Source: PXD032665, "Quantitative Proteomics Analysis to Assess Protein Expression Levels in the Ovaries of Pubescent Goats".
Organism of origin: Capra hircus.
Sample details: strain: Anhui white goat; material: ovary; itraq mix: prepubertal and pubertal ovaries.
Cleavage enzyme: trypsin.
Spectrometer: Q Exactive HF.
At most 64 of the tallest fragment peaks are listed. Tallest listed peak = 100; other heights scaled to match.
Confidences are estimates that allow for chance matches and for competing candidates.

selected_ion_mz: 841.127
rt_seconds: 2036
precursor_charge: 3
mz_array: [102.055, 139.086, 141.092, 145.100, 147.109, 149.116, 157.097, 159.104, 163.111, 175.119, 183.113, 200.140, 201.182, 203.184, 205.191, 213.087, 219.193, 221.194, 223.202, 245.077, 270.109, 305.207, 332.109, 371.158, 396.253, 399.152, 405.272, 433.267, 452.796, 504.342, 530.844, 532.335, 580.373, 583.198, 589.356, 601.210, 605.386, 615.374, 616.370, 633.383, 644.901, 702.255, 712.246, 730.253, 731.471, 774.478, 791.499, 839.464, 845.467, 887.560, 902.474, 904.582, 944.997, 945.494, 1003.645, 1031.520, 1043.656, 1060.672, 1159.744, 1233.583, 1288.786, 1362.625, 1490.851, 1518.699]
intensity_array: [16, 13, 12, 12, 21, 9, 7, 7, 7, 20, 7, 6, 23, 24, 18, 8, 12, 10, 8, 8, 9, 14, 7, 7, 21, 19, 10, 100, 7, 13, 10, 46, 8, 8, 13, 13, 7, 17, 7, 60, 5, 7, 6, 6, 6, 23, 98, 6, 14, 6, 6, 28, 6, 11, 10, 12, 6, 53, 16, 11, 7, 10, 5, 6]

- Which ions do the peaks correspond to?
  y1 at 175.119; y4 at 791.499; y4²⁺ at 396.253; y5 at 904.582; y5²⁺ at 452.796; y6 at 1003.645; y7 at 1060.672; y7²⁺ at 530.844; y8 at 1159.744; y8²⁺ at 580.373; y9 at 1288.786; y9²⁺ at 644.901; y11 at 1490.851; y15²⁺ at 944.997; b1 at 433.267; b2 at 532.335; b3 at 633.383; b5 at 845.467; b6 at 902.474; b7 at 1031.520; b9 at 1233.583; b10 at 1362.625; b12 at 1518.699; y4-NH3 at 774.478; y5-NH3 at 887.560; y7-NH3 at 1043.656; b3-H2O at 615.374; b3-NH3 at 616.370; a1 at 405.272; a2 at 504.342; a3 at 605.386; int. VG at 157.097; int. PD at 213.087; int. DE at 245.077; int. PDG at 270.109; int. ESD at 332.109; int. PDGE at 399.152; int. PDGESD at 601.210; imm(E) at 102.055; y15²⁺+i at 945.494

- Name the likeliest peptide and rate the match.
  (+304.21)-QVTPDGESDEVGVIPSK(+304.21)R
Reliability: 0.99

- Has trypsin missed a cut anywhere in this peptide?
  1, C-terminal to K17.